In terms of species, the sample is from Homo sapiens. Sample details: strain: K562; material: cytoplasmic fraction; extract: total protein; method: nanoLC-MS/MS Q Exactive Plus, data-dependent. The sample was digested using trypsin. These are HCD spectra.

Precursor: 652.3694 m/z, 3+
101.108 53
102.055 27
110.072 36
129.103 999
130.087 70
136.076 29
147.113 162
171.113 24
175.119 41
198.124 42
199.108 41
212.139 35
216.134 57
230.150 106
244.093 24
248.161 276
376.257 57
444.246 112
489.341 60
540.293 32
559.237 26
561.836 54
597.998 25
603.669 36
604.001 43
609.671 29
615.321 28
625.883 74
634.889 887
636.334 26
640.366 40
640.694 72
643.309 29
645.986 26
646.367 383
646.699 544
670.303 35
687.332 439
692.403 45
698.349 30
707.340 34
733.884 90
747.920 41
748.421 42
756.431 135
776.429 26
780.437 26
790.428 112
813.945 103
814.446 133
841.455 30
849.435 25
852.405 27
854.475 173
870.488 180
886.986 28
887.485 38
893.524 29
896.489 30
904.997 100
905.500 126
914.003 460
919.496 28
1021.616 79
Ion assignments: {"147.113": "y1 +K", "248.161": "y2 +T", "376.257": "y3 +K", "489.341": "y4 +I", "634.889": "y11^2+", "692.403": "y12^2+ +D", "756.431": "y13^2+ +Q", "813.945": "y14^2+ +D", "870.488": "y15^2+ +L", "914.003": "y16^2+ +S", "609.671": "y16^3+", "216.134": "b2 +KS", "444.246": "b4 +LD", "687.332": "b6 +QD", "733.884": "b13^2+", "790.428": "b14^2+ +I", "854.475": "b15^2+ +K", "904.997": "b16^2+ +T", "129.103": "y1-H2O", "130.087": "y1-NH3", "230.150": "y2-H2O", "625.883": "y11-H2O^2+", "747.920": "y13-NH3^2+", "198.124": "b2-H2O", "199.108": "b2-NH3", "670.303": "b6-NH3", "896.489": "b16-NH3^2+", "101.108": "a1", "646.367": "precursor-H2O^3+", "646.699": "precursor-NH3^3+", "244.093": "internal DQ", "102.055": "imm. E", "748.421": "y13-NH3^2+ M+1", "814.446": "y14^2+ M+1", "905.500": "b16^2+ M+1"}
Shortlist:
1) KSLDQDPVVRAQEIKTK, high
PTMs: none; Molecular formula: C84H147N25O28; Theoretical neutral mass: 1954.0847 Da; Error: +0.8 ppm; Intensity explained: 86%; Backbone bonds with an ion: 10 of 16; Organism: Homo sapiens; Residues the ladder does not order: P7-E13